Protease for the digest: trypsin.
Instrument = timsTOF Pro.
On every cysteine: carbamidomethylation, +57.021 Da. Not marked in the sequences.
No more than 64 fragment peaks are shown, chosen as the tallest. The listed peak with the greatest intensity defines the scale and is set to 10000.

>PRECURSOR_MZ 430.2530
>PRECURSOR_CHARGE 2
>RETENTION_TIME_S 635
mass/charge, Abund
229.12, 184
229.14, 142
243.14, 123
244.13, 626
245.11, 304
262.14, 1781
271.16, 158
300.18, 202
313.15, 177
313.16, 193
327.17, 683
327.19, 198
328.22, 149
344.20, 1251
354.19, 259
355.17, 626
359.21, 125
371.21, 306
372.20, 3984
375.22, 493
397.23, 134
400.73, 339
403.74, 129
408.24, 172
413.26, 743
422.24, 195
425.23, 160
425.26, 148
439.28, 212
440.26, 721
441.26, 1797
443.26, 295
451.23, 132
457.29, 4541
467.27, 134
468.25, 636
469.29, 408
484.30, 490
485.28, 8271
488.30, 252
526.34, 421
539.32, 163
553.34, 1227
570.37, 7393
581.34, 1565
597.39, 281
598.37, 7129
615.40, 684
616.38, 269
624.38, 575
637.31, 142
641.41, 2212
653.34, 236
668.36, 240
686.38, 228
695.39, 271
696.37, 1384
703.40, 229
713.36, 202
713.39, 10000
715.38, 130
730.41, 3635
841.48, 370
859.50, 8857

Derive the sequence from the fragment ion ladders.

Precursor m/z = 430.2530, charge = 2+, neutral mass = 858.491 Da.

y ladder, read from the C-terminal end, beginning with water plus a proton (19.018):
y2 262.14: +243.12 = possibly D + K, or R + S
y3 375.22: +113.08 = L/I
y4 488.30: +113.08 = L/I
y6 703.40: +215.10 = possibly N + T, or Q + S
From the end of the y ladder to the whole peptide (MH+): 156.10 = R

b series, N-terminal residue first, counted from a proton (1.007):
b 372.20: +371.19 = residues not identified by this step
b 485.28: +113.08 = L/I
b 598.37: +113.09 = L/I
b 713.39: +115.02 = D
The last b ion falls 128.10 short of MH+ minus water, which corresponds to K

What the steps support is R[gap 215.10]LLDK; they leave the rest open. Mass does not tell L from I, so L stands for either.

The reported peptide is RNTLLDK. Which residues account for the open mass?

- NT: calculated 215.091, observed 215.10
Whole peptide: calculated 858.492 Da, measured 858.491.

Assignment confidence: high, 99%
Peaks accounted for: internal LD (229.12), y2-H2O (244.13), y2 (262.14), a3 (344.20), b3-NH3 (355.17), b3 (372.20), y3 (375.22), a4 (457.29), b4-H2O (467.27), b4-NH3 (468.25), b4 (485.28), y4 (488.30), a5 (570.37), b5-NH3 (581.34), b5 (598.37), y6-NH3 (686.38), b6-NH3 (696.37), y6 (703.40), b6 (713.39), prec (859.50)